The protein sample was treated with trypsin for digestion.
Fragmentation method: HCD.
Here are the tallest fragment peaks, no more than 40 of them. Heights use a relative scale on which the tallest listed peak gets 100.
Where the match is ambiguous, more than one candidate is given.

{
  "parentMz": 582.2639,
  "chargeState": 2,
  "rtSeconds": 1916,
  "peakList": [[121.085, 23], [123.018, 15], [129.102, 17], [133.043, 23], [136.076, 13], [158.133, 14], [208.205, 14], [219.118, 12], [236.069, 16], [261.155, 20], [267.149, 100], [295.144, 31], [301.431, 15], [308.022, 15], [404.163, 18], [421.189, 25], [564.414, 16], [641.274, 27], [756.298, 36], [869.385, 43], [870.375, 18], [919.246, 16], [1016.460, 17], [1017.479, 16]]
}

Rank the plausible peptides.
FFLDGYC[+57.0215]NK [almost certain]

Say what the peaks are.
129.102 = y1-H2O, 133.043 = Imm-C(cam), 136.076 = Imm-Y, 261.155 = y2, 267.149 = a2, 295.144 = b2, 404.163 = y3-NH3, 421.189 = y3, 641.274 = y5, 756.298 = y6, 869.385 = y7, 1016.460 = y8

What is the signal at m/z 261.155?
Assignment for m/z 261.155: y2, i.e. the last 2 residues (NK), charge 1+.

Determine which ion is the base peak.
The peak at m/z 267.149 is the ion a2, which here means the first 2 residues (FF), charge 1+, minus CO.

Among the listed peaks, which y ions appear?
y2, y3, y5, y6, y7 and y8.

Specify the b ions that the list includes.
b2.